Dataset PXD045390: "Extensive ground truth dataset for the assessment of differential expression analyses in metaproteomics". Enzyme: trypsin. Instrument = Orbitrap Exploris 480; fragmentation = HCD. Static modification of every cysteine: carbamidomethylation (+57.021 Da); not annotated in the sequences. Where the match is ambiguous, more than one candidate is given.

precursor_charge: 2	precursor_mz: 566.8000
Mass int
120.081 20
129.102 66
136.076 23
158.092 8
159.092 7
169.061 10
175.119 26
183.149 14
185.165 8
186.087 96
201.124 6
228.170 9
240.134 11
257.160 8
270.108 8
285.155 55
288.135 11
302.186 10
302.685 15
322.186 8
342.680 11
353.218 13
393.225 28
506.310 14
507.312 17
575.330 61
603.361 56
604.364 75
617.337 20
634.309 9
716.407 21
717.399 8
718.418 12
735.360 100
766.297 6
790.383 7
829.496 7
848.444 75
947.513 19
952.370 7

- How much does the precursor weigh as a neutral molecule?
  Neutral mass = 2 × (m/z − 1.00728) = 1131.585 Da.

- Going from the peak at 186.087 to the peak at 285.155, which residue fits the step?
  Here the gap is 99.068, a match for valine (V) with its residue mass of 99.068.

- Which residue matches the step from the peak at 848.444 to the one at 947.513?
  Taking the difference yields 99.069, in agreement with valine (V), residue mass 99.068.

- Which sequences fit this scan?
  #1 ANVICPGFVR (99%)

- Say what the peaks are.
  y1 175.119
y5 575.330
y6 735.360
y7 848.444
y8 947.513
b2 186.087
b3 285.155
b2-NH3 169.061
a2 158.092
a3 257.160
immonium F 120.081
Apparently also in the isolation window: VKYEGPDSTNPLAFR [z=3] - b2 228.170, y2 322.186, y3 393.225, y4 506.310, y5 603.361, y6 717.399